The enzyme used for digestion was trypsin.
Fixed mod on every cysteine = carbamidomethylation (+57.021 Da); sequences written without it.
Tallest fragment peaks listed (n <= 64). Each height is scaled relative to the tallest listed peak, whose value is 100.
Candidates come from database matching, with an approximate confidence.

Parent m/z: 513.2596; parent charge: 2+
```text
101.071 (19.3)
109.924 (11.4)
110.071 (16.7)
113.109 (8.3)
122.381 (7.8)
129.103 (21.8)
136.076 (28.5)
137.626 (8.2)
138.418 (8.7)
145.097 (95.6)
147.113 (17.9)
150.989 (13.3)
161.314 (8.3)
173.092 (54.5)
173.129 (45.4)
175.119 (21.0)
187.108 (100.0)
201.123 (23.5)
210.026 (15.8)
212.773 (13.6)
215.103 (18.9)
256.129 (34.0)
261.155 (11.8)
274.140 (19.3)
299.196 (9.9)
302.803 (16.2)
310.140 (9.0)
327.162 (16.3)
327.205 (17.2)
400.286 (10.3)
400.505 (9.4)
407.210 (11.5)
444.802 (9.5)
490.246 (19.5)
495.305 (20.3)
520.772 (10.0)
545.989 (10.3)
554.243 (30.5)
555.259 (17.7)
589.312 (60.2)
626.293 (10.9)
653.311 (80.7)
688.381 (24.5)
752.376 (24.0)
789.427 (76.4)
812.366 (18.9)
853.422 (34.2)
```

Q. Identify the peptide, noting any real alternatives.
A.
  TATVVM(ox)MTR: 90%
  TATVVMM(ox)TR: 10%

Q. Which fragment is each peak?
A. a2 (145.097), b2 (173.092), y1 (175.119), b3-18 (256.129), b3 (274.140), y5(2+) (327.162), y3 (407.210), y4-64 (490.246), y4 (554.243), y5-64 (589.312), y5 (653.311), y6-64 (688.381), y6 (752.376), y7-64 (789.427), y7 (853.422)

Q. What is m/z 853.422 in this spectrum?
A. Assignment for m/z 853.422: y7, i.e. the last 7 residues (TVVMMTR), charge 1+.